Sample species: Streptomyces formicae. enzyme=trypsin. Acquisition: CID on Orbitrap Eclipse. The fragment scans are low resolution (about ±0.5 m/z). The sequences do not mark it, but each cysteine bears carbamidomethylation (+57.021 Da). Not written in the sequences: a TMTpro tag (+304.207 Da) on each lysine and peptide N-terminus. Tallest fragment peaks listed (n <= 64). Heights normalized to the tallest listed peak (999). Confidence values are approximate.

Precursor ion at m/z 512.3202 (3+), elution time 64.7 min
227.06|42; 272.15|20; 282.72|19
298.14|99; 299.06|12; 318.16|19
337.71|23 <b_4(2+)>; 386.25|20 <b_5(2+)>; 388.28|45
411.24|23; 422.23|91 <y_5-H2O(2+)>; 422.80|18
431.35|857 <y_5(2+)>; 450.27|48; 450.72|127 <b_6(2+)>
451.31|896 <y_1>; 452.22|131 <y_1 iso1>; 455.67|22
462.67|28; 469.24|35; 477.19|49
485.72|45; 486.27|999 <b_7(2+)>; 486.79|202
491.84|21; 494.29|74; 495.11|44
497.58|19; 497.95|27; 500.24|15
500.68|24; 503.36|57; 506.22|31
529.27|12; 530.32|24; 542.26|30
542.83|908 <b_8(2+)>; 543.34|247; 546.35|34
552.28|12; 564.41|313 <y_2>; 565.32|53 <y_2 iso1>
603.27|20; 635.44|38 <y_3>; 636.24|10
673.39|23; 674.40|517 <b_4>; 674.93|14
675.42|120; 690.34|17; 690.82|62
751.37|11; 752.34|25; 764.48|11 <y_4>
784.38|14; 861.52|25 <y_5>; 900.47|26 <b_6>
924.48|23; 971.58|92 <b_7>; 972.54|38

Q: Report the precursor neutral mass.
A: The m/z less the proton mass (1.00728), all multiplied by 3, is 1533.939 Da.

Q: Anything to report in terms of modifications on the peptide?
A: Modifications to report: none.

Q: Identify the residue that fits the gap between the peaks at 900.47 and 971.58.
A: Measured gap 71.11 versus residue mass 71.04: a match to alanine (A).

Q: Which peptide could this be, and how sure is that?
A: LQGAPEALK
How sure: almost certain, 99%
Alternative assignments: nothing close

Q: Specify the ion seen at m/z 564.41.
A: What appears at m/z 564.41 is y_2, namely the last 2 residues (LK), charge 1+.

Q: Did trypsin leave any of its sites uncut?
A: No.

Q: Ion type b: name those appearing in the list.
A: b4, b5, b6, b7 and b8.

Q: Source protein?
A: Inosose isomerase (KY5_6930, A0A291QK47), residues 304 to 312.